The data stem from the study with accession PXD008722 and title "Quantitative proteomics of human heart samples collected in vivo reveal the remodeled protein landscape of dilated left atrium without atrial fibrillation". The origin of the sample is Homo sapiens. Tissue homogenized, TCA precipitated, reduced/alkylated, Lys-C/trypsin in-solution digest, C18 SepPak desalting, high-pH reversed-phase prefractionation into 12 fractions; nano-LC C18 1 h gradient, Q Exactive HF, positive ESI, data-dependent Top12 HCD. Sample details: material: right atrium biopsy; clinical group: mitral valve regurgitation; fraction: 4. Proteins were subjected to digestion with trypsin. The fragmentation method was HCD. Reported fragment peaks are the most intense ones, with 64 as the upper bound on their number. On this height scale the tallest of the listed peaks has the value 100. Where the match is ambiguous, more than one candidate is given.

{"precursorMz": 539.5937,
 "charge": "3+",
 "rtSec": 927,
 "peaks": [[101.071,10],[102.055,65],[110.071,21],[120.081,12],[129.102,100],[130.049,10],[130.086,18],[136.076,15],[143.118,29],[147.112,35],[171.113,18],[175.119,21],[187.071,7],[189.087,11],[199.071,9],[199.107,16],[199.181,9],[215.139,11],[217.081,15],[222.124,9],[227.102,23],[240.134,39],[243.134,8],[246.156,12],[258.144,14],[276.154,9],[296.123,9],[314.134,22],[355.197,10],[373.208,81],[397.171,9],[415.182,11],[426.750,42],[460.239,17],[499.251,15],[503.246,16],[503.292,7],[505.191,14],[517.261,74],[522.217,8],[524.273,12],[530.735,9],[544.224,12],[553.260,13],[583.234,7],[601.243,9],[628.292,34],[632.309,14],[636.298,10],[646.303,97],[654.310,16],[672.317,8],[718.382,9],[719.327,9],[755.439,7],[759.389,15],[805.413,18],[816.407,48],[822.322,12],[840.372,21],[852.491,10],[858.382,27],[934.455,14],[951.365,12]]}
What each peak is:
- y1-H2O, 129.102
- y6, 646.303
- y3, 373.208
- y5, 517.261
- a1, 102.055
- y8, 816.407
- b2-H2O, 240.134
- y1, 147.112
- y6-H2O, 628.292
- int GL-CO, 143.118
- b8, 858.382
- int PE, 227.102
- int PTD, 314.134
- b8-H2O, 840.372
- y1-NH3, 130.086
- int GL, 171.113
- y4, 460.239
- b6-H2O, 654.310
- int PT, 199.107
- y5-H2O, 499.251
- int TD, 217.081
- y7, 759.389
- b2, 258.144
- b5-H2O, 553.260
- int PTDTE, 544.224
- int PTDT, 415.182
- int LE-CO, 215.139
- int TD-CO, 189.087
- b3, 355.197
- int PTD-H2O, 296.123
- int PTDTEG, 601.243
- y2, 276.154
- int TD-H2O, 199.071
- b6, 672.317
- int LE, 243.134
- int EG, 187.071
Rank 1: EKPTDTEGLEGSPEK - 99%
Error: +1.0 ppm; Cleavages seen: 11 of 14; Source protein: Protein phosphatase 1 regulatory subunit 12B (PPP1R12B, O60237); Position in protein: 676-690; Precursor neutral mass: 1615.759 Da